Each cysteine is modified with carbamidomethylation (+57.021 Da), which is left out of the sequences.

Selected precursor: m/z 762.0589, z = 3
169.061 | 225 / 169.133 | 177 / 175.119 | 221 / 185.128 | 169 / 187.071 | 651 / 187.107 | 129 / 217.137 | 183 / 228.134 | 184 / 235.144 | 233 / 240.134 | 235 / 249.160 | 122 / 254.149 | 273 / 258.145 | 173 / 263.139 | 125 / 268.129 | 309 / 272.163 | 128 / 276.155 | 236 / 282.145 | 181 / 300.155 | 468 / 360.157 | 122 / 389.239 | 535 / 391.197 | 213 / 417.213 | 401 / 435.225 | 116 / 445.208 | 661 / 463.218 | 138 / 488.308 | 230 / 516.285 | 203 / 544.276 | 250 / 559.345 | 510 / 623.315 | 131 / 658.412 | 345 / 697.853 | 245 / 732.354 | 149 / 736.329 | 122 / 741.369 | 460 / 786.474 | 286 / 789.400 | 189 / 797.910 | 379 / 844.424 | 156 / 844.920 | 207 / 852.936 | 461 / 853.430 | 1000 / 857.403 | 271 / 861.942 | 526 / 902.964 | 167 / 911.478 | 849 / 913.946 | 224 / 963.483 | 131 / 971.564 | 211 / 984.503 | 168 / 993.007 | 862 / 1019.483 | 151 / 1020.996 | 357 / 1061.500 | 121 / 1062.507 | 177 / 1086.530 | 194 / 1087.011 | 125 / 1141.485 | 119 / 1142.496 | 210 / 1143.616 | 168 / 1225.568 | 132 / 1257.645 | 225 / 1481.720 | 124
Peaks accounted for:
276.155	y2
389.239	y3
488.308	y4
559.345	y5
658.412	y6
786.474	y7
1257.645	y12
697.853	y13(2+)
741.369	y14(2+)
797.910	y15(2+)
861.942	y16(2+)
911.478	y17(2+)
993.007	y18(2+)
187.071	b2
300.155	b3
463.218	b4
258.145	y2-H2O
789.400	y15-NH3(2+)
852.936	y16-H2O(2+)
853.430	y16-NH3(2+)
902.964	y17-NH3(2+)
984.503	y18-NH3(2+)
169.061	b2-H2O
282.145	b3-H2O
445.208	b4-H2O
544.276	b5-H2O
272.163	a3
435.225	a4
228.134	VQ internal
235.144	YV-CO internal
263.139	YV internal
391.197	YVQ internal
Proposed peptides:
  EGIYVQLSHNGDGQQVAVLEK: 99%
Modifications: none | Chemical formula: C99H158N28O34 | Theoretical neutral mass: 2283.1495 Da | Observed mass: 2283.155 Da | Order not fixed by the main ion series: E1-G2, N10-Q14, E20-K21

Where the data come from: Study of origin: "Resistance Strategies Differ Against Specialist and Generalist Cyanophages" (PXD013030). Protein cleavage by trypsin. These are HCD spectra acquired on Q Exactive.